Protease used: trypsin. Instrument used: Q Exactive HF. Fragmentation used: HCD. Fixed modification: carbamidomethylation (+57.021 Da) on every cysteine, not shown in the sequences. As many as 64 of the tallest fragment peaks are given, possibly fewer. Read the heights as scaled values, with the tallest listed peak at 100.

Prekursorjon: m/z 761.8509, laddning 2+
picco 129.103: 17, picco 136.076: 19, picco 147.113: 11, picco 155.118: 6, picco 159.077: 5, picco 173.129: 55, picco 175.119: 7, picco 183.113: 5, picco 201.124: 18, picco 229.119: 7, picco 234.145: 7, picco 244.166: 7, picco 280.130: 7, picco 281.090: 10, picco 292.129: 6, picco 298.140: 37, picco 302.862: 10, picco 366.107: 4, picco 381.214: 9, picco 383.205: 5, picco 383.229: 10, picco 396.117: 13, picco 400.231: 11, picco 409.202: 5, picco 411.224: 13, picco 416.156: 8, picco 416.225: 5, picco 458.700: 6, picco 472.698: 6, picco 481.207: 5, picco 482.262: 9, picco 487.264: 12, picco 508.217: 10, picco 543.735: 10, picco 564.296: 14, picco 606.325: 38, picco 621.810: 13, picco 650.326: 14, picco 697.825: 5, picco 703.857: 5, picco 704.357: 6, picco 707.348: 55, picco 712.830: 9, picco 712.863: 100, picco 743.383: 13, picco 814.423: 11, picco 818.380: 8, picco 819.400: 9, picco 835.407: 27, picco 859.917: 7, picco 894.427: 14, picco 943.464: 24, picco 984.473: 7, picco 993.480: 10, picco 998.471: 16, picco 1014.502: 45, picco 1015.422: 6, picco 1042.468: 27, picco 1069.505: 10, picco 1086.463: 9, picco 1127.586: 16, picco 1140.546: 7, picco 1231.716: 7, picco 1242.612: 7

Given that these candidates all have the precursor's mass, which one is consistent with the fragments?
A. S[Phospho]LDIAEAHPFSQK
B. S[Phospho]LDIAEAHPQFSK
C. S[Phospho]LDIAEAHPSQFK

B

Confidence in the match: near certain
Assignments:
129.103 → y1-H2O
147.113 → y1
183.113 → b2-H3PO4
201.124 → internal LD-CO
229.119 → internal LD
234.145 → y2
281.090 → b2
298.140 → b3-H3PO4
381.214 → y3
396.117 → b3
411.224 → b4-H3PO4
482.262 → b5-H3PO4
564.296 → y10++
606.325 → y5
621.810 → y11++
712.863 → prec-H3PO4++
743.383 → y6
814.423 → y7
819.400 → b8-H3PO4
943.464 → y8
1014.502 → y9
1127.586 → y10
1242.612 → y11